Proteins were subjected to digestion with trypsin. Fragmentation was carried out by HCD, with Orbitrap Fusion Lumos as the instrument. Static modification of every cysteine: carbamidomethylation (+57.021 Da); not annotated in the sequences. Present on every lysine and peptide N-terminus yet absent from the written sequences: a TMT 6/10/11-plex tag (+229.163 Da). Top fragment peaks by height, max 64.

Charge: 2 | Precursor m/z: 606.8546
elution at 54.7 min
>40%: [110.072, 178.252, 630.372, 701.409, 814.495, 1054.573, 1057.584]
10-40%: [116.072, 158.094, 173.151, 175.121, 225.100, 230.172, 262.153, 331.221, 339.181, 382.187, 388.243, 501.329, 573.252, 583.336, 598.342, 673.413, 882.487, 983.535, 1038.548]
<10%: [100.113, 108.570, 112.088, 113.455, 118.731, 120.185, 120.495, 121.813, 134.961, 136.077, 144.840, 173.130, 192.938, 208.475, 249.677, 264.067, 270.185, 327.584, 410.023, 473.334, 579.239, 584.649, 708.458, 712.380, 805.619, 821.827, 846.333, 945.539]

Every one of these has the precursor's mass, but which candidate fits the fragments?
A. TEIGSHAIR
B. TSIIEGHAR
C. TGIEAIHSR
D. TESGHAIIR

Choice C, TGIEAIHSR. Tally of matched b and y ions: 5 for A, 3 for B, 11 for C and 3 for D.

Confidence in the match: confident
Explained peaks: 175.121 -> y1, 262.153 -> y2, 583.336 -> y5, 712.380 -> y6, 882.487 -> y8, 331.221 -> b1, 388.243 -> b2, 501.329 -> b3, 630.372 -> b4, 701.409 -> b5, 814.495 -> b6, 158.094 -> y1-NH3, 382.187 -> y3-NH3, 473.334 -> a3, 673.413 -> a5, 598.342 -> precursor-NH3^2, 225.100 -> int. HS, 110.072 -> imm(H), 112.088 -> imm(R-NH3), 230.172 -> intact tag